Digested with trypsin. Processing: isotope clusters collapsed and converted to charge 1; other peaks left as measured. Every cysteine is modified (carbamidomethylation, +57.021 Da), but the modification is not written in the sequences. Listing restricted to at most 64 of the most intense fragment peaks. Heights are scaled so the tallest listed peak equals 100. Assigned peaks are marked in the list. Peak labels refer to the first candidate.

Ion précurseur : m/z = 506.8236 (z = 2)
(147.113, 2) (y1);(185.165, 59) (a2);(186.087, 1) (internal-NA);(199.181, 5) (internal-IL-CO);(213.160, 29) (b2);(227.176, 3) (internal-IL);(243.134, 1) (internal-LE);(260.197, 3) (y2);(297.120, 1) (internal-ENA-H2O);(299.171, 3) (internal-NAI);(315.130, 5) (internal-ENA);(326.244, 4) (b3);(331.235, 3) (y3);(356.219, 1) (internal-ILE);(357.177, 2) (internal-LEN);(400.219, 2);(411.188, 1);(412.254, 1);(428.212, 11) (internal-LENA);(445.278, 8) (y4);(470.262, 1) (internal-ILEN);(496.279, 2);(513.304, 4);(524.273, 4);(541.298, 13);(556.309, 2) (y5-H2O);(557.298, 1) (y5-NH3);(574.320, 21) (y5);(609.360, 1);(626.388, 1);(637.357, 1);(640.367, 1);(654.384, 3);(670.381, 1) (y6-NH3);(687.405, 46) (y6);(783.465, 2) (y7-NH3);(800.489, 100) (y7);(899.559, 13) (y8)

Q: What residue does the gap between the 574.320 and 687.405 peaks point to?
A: Delta = 113.085; match: leucine or isoleucine (L/I) (residue mass 113.084).

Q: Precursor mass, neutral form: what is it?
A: The neutral mass is 1011.633 Da, from (m/z − 1.00728) × 2.

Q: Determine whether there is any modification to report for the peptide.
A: No, nothing to report.

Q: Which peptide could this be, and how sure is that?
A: LVILENAIK, almost certain, 99%

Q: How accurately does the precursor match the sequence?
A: We calculate m/z 506.8237, so the error is -0.2 ppm.